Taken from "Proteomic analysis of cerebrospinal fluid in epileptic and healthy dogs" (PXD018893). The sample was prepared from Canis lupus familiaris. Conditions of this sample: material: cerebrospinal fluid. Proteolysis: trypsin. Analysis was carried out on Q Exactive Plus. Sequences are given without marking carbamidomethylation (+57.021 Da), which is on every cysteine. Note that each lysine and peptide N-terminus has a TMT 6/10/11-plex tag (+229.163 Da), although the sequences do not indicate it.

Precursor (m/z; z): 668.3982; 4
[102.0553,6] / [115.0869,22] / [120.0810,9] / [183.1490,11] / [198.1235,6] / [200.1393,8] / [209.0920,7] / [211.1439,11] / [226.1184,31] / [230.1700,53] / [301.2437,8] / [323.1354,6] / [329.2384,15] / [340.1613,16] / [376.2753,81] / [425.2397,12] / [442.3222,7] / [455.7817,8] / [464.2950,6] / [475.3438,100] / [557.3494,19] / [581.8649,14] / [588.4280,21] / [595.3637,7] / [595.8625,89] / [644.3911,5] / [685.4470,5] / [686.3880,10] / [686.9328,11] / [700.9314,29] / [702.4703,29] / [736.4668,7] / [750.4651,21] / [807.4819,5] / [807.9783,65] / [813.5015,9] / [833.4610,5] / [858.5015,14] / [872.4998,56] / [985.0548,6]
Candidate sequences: {"VLDEFKPLVDEPQNLVK": 0.99}
Mods: only the fixed ones
Formula: C115[13C]12H207N24[15N]3O34
Matched intensity: 88%
Bonds covered: 15 of 16
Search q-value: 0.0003
What each peak is: 376.2753 y1, 475.3438 y2, 588.4280 y3, 702.4703 y4, 464.2950 y6²⁺, 329.2384 b1, 442.3222 b2, 557.3494 b3, 686.3880 b4, 833.4610 b5, 595.8625 b6²⁺, 644.3911 b7²⁺, 700.9314 b8²⁺, 750.4651 b9²⁺, 807.9783 b10²⁺, 872.4998 b11²⁺, 985.0548 b13²⁺, 685.4470 y4-NH3, 813.5015 y5-NH3, 455.7817 y6-NH3²⁺, 301.2437 a1, 183.1490 int PL-CO, 198.1235 int PQ-CO, 211.1439 int PL, 226.1184 int PQ, 340.1613 int PQN, 425.2397 int PLVD, 102.0553 E immonium, 120.0810 F immonium, 230.1700 intact tag